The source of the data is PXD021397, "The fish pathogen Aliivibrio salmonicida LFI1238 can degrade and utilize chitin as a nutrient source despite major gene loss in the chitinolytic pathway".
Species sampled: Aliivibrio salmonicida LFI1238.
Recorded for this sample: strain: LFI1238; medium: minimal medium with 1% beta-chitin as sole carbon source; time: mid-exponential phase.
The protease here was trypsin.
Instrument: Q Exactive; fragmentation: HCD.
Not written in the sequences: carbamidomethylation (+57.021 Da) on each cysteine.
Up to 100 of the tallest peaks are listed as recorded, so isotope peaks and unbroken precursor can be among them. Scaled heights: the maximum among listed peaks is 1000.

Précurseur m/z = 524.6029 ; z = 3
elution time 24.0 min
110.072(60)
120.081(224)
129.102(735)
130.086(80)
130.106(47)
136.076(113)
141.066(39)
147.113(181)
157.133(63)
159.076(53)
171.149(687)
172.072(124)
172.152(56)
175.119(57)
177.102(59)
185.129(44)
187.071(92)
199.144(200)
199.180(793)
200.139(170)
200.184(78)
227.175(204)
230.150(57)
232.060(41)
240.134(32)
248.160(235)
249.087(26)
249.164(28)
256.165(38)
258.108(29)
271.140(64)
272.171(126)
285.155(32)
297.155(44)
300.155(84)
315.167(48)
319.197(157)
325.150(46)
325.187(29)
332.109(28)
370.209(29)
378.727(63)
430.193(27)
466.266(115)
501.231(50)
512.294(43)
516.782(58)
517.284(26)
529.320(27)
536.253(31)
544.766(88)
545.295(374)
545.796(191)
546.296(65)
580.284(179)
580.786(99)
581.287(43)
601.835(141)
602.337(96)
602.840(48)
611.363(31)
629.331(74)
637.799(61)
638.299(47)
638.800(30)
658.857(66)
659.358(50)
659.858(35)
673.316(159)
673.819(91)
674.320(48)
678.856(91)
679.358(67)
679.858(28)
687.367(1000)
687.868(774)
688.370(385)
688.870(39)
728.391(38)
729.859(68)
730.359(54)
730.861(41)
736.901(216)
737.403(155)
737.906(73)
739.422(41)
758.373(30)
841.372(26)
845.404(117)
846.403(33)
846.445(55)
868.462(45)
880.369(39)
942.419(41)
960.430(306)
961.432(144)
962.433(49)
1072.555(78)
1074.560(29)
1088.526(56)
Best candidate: LLADAKDSEYFATK (confident, 99%)
Modifications: none
Elemental formula: C71H110N16O24
Calculated mass: 1570.7879 Da
Precursor error: -0.6 ppm
Bonds covered: 13 of 13
From protein: Glycerol kinase (glpK, B6ER09)
Residues: 323-336
Measured neutral mass: 1570.787 Da
Order not shown by the fragments: none
Identified fragments: imm F = 120.081, y1-H2O = 129.102, y1-NH3 = 130.086, y1-H2O iso1 = 130.106, imm Y = 136.076, y1 = 147.113, a2 = 199.180, a2 iso1 = 200.184, b2 = 227.175, y2-H2O = 230.150, y2 = 248.160, y2 iso1 = 249.164, int. ADA = 258.108, int. LAD = 300.155, y5^2 = 315.167, y3 = 319.197, int. DSE = 332.109, int. DAKD = 430.193, y4 = 466.266, y9-NH3^2 = 536.253, y9^2 = 544.766, y10^2 = 580.284, y10^2 iso1 = 580.786, y10^2 iso2 = 581.287, y5 = 629.331, y11^2 = 637.799, y11^2 iso1 = 638.299, y11^2 iso2 = 638.800, y12^2 = 673.316, y12^2 iso1 = 673.819, y12^2 iso2 = 674.320, y13^2 = 729.859, y13^2 iso1 = 730.359, y13^2 iso2 = 730.861, y6 = 758.373, y7 = 845.404, y7 iso1 = 846.403, y8-H2O = 942.419, y8 = 960.430, y8 iso1 = 961.432, y8 iso2 = 962.433, y9 = 1088.526